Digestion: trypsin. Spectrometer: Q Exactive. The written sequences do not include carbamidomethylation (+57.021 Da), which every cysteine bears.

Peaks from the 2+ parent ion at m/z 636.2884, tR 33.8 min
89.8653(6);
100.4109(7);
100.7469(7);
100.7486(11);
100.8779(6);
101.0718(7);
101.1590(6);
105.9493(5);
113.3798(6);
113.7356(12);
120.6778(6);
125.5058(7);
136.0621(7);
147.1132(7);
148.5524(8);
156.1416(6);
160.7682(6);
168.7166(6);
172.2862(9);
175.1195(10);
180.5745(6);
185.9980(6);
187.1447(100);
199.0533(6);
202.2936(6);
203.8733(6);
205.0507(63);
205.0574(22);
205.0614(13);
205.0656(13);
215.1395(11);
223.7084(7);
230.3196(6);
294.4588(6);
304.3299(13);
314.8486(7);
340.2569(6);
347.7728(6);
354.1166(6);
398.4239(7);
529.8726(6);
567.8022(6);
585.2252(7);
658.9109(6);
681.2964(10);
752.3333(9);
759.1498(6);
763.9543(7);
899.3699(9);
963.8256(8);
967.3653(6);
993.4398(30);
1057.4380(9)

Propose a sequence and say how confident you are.
TISAM(ox)ANYNDR (confident, 99%)

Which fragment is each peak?
175.1195: y1
187.1447: a2
215.1395: b2
681.2964: y5
752.3333: y6
899.3699: y7
993.4398: y9-CH4SO
1057.4380: y9

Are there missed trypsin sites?
None present.